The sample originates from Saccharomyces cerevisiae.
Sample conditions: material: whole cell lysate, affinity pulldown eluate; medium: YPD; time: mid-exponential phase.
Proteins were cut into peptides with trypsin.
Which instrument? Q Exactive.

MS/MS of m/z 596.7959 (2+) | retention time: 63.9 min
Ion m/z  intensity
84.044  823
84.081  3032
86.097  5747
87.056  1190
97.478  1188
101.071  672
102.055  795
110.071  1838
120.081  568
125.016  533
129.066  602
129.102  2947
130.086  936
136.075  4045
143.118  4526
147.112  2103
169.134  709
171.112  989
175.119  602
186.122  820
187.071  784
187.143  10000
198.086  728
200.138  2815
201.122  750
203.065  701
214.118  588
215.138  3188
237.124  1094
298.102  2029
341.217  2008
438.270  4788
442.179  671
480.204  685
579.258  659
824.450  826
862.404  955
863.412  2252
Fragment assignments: 147.112 is y1 | 341.217 is y3 | 438.270 is y4 | 824.450 is y8 | 298.102 is b3 | 129.102 is y1-H2O | 130.086 is y1-NH3 | 84.044 is a1 | 84.081 is K-NH3 immonium | 86.097 is L/I immonium | 101.071 is Q immonium
Sequence: (pyro)-QDAADGITPPPK
Match confidence: 0.90
Also possible: none in contention
Mods: cyclisation to pyroglutamate on the N-terminus; Matched intensity: 37%; Cleavages seen: 5 of 11; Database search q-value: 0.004; Observed mass: 1191.577 Da; Order not shown by the fragments: Q1-A3, D5-T8